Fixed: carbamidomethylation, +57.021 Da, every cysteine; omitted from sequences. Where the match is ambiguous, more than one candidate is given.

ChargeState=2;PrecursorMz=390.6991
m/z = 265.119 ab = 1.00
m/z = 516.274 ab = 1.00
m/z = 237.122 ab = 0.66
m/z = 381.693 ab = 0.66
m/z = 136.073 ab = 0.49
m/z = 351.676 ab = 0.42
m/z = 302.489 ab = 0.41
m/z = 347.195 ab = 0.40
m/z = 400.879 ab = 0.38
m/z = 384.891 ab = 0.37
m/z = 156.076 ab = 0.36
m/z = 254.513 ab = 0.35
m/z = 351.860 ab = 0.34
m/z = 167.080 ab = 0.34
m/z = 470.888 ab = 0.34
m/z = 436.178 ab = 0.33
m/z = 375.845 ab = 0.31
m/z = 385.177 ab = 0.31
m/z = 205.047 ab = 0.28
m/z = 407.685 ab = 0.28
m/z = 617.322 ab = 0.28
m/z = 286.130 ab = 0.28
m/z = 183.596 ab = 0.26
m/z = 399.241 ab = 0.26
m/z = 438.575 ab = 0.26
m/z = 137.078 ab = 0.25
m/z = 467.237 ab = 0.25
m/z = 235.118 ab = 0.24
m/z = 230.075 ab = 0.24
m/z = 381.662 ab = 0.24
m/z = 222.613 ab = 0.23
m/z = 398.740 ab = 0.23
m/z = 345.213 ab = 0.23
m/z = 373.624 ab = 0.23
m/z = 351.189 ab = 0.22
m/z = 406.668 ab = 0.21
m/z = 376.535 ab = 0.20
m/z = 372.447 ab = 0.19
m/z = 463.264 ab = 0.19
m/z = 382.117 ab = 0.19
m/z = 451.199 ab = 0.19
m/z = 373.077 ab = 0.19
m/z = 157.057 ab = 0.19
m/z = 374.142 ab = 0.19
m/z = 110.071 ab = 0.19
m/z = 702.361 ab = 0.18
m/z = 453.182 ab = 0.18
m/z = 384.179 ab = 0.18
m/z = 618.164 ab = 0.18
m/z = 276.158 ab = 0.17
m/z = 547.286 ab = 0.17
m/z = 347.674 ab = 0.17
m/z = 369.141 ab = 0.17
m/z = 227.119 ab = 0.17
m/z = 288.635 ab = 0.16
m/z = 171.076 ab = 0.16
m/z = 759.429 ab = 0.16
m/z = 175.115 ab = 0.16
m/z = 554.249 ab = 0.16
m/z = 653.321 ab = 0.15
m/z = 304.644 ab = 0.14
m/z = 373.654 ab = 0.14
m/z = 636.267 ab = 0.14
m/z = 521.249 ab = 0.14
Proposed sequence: YTGNPTK [85%]
Chemical formula: C34H53N9O12
Calculated mass: 779.3814 Da
Error: +2.9 ppm
Cleavages seen: 3 of 6
Protein: Prenylcysteine oxidase 1 (PCYOX1, Q9UHG3)
Organism: Homo sapiens
Measured neutral mass: 779.384 Da
Stretches of unproven order: G3-N4, P5-K7
Annotation:
m/z = 265.119 ab = 1.00 assignment = b2
m/z = 516.274 ab = 1.00 assignment = y5
m/z = 237.122 ab = 0.66 assignment = a2
m/z = 381.693 ab = 0.66 assignment = parent-H2O(2+)
m/z = 136.073 ab = 0.49 assignment = Imm-Y
m/z = 351.676 ab = 0.42 assignment = ?
m/z = 302.489 ab = 0.41 assignment = ?
m/z = 347.195 ab = 0.40 assignment = ?
m/z = 400.879 ab = 0.38 assignment = ?
m/z = 384.891 ab = 0.37 assignment = ?
m/z = 156.076 ab = 0.36 assignment = ?
m/z = 254.513 ab = 0.35 assignment = ?
m/z = 351.860 ab = 0.34 assignment = ?
m/z = 167.080 ab = 0.34 assignment = ?
m/z = 470.888 ab = 0.34 assignment = ?
m/z = 436.178 ab = 0.33 assignment = b4
m/z = 375.845 ab = 0.31 assignment = ?
m/z = 385.177 ab = 0.31 assignment = ?
m/z = 205.047 ab = 0.28 assignment = ?
m/z = 407.685 ab = 0.28 assignment = ?
m/z = 617.322 ab = 0.28 assignment = y6
m/z = 286.130 ab = 0.28 assignment = ?
m/z = 183.596 ab = 0.26 assignment = ?
m/z = 399.241 ab = 0.26 assignment = ?
m/z = 438.575 ab = 0.26 assignment = ?
m/z = 137.078 ab = 0.25 assignment = ?
m/z = 467.237 ab = 0.25 assignment = ?
m/z = 235.118 ab = 0.24 assignment = ?
m/z = 230.075 ab = 0.24 assignment = ?
m/z = 381.662 ab = 0.24 assignment = ?
m/z = 222.613 ab = 0.23 assignment = ?
m/z = 398.740 ab = 0.23 assignment = ?
m/z = 345.213 ab = 0.23 assignment = y3
m/z = 373.624 ab = 0.23 assignment = ?
m/z = 351.189 ab = 0.22 assignment = ?
m/z = 406.668 ab = 0.21 assignment = ?
m/z = 376.535 ab = 0.20 assignment = ?
m/z = 372.447 ab = 0.19 assignment = ?
m/z = 463.264 ab = 0.19 assignment = ?
m/z = 382.117 ab = 0.19 assignment = ?
m/z = 451.199 ab = 0.19 assignment = ?
m/z = 373.077 ab = 0.19 assignment = ?
m/z = 157.057 ab = 0.19 assignment = ?
m/z = 374.142 ab = 0.19 assignment = ?
m/z = 110.071 ab = 0.19 assignment = ?
m/z = 702.361 ab = 0.18 assignment = ?
m/z = 453.182 ab = 0.18 assignment = ?
m/z = 384.179 ab = 0.18 assignment = ?
m/z = 618.164 ab = 0.18 assignment = ?
m/z = 276.158 ab = 0.17 assignment = ?
m/z = 547.286 ab = 0.17 assignment = ?
m/z = 347.674 ab = 0.17 assignment = ?
m/z = 369.141 ab = 0.17 assignment = ?
m/z = 227.119 ab = 0.17 assignment = ?
m/z = 288.635 ab = 0.16 assignment = ?
m/z = 171.076 ab = 0.16 assignment = ?
m/z = 759.429 ab = 0.16 assignment = ?
m/z = 175.115 ab = 0.16 assignment = ?
m/z = 554.249 ab = 0.16 assignment = ?
m/z = 653.321 ab = 0.15 assignment = ?
m/z = 304.644 ab = 0.14 assignment = ?
m/z = 373.654 ab = 0.14 assignment = ?
m/z = 636.267 ab = 0.14 assignment = ?
m/z = 521.249 ab = 0.14 assignment = ?

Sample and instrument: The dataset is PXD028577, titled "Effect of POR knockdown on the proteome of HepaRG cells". The sample comes from Homo sapiens. Sample details: strain: HepaRG; material: differentiated HepaRG cells; genotype: vector control. Enzymatic digestion was performed using trypsin. The mass spectrometer was 6550 iFunnel Q-TOF LC/MS.